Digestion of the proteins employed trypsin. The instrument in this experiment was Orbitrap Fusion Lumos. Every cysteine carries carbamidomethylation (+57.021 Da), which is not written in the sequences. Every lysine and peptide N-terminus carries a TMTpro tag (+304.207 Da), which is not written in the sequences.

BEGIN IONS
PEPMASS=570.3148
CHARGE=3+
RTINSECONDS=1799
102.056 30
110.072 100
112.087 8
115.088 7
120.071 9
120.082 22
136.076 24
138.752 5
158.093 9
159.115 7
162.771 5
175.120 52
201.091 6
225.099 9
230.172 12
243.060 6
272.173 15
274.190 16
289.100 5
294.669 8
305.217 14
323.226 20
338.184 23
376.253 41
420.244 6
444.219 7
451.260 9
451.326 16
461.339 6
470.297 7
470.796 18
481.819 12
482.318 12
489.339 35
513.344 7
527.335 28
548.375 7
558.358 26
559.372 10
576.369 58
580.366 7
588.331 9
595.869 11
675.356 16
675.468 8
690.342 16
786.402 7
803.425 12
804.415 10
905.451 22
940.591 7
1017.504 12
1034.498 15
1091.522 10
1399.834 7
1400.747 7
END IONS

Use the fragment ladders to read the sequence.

A precursor at m/z 570.3148 with charge 3+ means a neutral mass of 1707.923 Da.

For the y series, read from the C-terminus and start from water plus a proton (19.018):
y1 175.120: +156.102 = R
y2 338.184: +163.064 = Y
y4 588.331: +250.147 = a gap that fits H + L/I (order open)
y5 675.356: +87.025 = S
y6 804.415: +129.059 = E
y7 905.451: +101.036 = T
y8 1034.498: +129.047 = E
MH+ - last y ion: 674.43 = a gap of unknown composition

Start at 1.007 (a proton) and follow the b series from the N-terminus:
b1 376.253: +375.246 = A with the terminal +304.21
b2 489.339: +113.086 = L/I
b3 576.369: +87.030 = S

The complement of y 1034.498 lies 99.07 from b 576.369: V

Together the steps give ALSVETES<250.147>YR, with each open stretch written as its mass. Leu and Ile weigh the same, so both are written L.

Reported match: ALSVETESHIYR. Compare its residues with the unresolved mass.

Gap 250.147 -> HI (250.143)
Calculated mass 1707.912 Da; observed 1707.923 Da.

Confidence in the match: very high
Peak assignments:
m/z 102.06: Imm-E
m/z 110.07: Imm-H
m/z 112.09: Imm-R-NH3
m/z 136.08: Imm-Y
m/z 158.09: y1-NH3
m/z 175.12: y1
m/z 225.10: internal-SH
m/z 294.67: y4^2
m/z 305.22: whole tag
m/z 338.18: y2
m/z 376.25: b1
m/z 444.22: y7-H2O^2
m/z 461.34: a2
m/z 489.34: b2
m/z 548.38: a3
m/z 558.36: b3-H2O
m/z 576.37: b3
m/z 588.33: y4
m/z 675.36: y5
m/z 786.40: y6-H2O
m/z 804.42: y6
m/z 905.45: y7
m/z 1034.50: y8